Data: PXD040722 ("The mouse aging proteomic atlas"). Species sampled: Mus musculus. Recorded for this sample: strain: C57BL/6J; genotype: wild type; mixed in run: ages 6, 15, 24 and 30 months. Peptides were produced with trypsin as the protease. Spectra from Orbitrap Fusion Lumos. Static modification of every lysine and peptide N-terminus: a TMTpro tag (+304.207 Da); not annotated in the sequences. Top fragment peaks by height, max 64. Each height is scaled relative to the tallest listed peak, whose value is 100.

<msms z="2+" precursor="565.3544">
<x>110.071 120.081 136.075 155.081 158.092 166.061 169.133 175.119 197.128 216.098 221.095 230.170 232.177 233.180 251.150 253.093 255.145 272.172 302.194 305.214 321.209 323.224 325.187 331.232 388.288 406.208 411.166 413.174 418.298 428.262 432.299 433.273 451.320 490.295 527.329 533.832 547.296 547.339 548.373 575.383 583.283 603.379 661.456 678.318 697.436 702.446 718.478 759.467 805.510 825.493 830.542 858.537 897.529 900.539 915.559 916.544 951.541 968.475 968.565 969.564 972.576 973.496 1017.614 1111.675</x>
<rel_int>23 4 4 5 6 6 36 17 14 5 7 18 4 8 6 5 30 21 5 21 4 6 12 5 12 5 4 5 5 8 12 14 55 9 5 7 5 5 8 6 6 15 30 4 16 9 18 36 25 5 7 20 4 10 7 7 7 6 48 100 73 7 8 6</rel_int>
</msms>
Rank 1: QGLVGVPR
Reliability: 0.99
Calculated mass: 1128.6940 Da | Intensity explained: 26% | Cleavages seen: 7 of 7 | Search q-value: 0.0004 | Protein's organism: Mus musculus | Observed mass: 1128.694 Da | Order not fixed by the main ion series: none
Fragment ions:
m/z 759.467: b5
m/z 255.145: y2-NH3
m/z 305.214: cleaved tag
m/z 272.172: y2
m/z 858.537: b6
m/z 175.119: y1
m/z 697.436: y7
m/z 603.379: b3
m/z 433.273: b1
m/z 490.295: b2
m/z 702.446: b4
m/z 428.262: y4
m/z 830.542: a6
m/z 158.092: y1-NH3
m/z 575.383: a3
m/z 527.329: y5